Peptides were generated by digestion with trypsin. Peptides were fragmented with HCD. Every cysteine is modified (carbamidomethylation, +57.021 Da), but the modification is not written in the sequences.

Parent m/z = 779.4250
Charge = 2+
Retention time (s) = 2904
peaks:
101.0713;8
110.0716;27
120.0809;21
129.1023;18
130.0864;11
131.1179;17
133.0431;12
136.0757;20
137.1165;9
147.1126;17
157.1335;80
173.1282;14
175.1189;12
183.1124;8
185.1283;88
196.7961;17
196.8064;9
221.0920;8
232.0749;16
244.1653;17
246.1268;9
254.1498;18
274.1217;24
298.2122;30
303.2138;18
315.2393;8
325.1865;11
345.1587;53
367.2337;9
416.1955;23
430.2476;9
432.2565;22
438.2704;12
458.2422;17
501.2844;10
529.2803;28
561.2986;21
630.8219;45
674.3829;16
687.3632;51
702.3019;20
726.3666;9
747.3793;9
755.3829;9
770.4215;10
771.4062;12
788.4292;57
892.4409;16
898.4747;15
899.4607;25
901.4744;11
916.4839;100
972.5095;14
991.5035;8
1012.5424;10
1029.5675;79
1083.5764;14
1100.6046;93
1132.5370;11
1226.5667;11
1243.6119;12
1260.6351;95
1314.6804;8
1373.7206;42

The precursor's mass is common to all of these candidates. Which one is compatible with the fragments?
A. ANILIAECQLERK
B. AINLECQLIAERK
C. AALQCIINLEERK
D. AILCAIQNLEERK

The answer is D. Matches among the b and y ions: 3 for A, 6 for B, 7 for C and 18 for D.

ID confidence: 99%
Identified fragments:
ion	m/z
y7	916.4839
y10	1260.6351
y9	1100.6046
b2	185.1283
a2	157.1335
y8	1029.5675
y6	788.4292
internal LCA	345.1587
y11++	687.3632
y10++	630.8219
y11	1373.7206
b3	298.2122
b5	529.2803
y7-NH3	899.4607
internal LC	274.1217
y3	432.2565
y4	561.2986
y1-H2O	129.1023
y2	303.2138
b4	458.2422
y1	147.1126
internal CA	232.0749
y5	674.3829
y7-H2O	898.4747
y9-NH3	1083.5764
y10-NH3	1243.6119
Imm-C(cam)	133.0431
y6-NH3	771.4062
y1-NH3	130.0864
b7	770.4215
a5	501.2844
y8-NH3	1012.5424
internal LC-CO	246.1268
a4	430.2476
Imm-Q	101.0713